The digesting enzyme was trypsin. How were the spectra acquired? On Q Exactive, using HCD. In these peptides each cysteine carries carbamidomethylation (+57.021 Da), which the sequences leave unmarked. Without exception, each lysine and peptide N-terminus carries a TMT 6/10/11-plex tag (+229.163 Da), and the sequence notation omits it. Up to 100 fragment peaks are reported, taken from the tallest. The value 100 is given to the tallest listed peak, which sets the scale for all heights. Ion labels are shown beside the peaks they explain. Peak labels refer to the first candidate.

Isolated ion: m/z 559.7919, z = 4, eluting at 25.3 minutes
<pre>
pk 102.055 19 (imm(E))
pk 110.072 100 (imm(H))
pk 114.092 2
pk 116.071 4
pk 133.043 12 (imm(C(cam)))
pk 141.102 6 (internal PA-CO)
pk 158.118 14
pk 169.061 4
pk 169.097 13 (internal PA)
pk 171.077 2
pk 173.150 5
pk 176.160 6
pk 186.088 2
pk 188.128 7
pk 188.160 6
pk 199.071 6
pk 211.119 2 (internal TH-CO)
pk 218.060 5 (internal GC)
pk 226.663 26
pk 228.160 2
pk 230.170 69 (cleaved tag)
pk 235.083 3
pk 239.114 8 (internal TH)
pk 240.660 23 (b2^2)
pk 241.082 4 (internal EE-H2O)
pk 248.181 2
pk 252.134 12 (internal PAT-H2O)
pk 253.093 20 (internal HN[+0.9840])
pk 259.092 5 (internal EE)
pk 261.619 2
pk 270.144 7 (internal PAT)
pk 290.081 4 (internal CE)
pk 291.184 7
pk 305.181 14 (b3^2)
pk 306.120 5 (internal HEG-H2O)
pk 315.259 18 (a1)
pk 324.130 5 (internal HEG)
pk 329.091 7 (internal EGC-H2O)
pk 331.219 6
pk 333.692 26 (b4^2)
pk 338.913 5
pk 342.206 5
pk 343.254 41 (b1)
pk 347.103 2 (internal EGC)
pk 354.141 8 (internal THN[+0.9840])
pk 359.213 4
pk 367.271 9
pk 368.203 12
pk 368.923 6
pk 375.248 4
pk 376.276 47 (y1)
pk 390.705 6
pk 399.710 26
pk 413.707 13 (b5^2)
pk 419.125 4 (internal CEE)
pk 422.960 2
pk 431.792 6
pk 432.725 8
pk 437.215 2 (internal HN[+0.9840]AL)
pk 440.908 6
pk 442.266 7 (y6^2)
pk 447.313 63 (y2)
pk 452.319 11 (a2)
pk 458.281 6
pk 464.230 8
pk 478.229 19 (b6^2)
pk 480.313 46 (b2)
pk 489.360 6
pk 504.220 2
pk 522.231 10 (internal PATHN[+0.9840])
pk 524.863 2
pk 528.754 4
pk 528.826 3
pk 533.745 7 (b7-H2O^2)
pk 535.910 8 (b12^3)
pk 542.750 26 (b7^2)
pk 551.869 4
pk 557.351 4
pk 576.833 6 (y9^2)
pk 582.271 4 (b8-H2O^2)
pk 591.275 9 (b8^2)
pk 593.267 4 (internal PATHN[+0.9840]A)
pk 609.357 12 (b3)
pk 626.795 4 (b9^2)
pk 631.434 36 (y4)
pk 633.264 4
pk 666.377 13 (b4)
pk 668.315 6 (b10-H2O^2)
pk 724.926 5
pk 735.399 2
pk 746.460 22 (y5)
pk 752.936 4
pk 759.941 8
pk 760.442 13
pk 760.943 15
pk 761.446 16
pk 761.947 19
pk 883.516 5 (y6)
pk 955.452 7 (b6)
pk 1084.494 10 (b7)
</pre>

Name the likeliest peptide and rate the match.
#1 IHEGCEEPATHN[+0.9840]ALAK (99%)

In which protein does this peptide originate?
Clathrin heavy chain 1 (Cltc, Q68FD5), residues 866 to 881 (not unique: other genes encoding it, 1).

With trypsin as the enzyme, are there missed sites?
There are none.

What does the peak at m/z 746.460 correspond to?
m/z 746.460 is identified as y5, representing the last 5 residues (NALAK), charge 1+.

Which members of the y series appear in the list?
y1, y2, y4, y5, y6 and y9.